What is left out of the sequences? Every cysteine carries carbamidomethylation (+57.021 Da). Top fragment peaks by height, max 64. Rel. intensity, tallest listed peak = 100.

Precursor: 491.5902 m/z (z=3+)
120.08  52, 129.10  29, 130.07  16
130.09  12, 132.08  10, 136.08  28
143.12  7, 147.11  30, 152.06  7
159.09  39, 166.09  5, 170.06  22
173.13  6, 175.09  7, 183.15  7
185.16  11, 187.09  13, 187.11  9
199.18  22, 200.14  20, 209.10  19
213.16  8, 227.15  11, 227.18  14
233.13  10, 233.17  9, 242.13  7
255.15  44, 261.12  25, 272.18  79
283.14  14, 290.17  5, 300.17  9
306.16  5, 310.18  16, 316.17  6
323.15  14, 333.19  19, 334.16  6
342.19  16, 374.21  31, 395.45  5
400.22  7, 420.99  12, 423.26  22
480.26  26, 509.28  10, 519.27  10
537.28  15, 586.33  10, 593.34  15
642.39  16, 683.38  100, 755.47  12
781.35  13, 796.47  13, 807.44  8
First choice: AHNLTEDVIFWK - almost certain
Mods: none; Elemental formula: C69H101N17O19; Bond coverage: 10 of 11; Precursor neutral mass: 1471.749 Da; Order taken from the database: A1-H2
Peak annotations:
| m/z | ion |
|---|---|
| 120.08 | imm(F) |
| 129.10 | y1-18 |
| 130.09 | y1-17 |
| 147.11 | y1 |
| 159.09 | imm(W) |
| 209.10 | b2 |
| 316.17 | y2-17 |
| 323.15 | b3 |
| 333.19 | y2 |
| 480.26 | y3 |
| 519.27 | y8^2 |
| 537.28 | b5 |
| 593.34 | y4 |
| 781.35 | b7 |
| 807.44 | y6 |

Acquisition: Sample details: organism: Turritopsis sp; material: early stolon; treatment: mechanical injury. The protein sample was treated with trypsin for digestion. For these measurements the instrument was LTQ Orbitrap and fragmentation was done by HCD.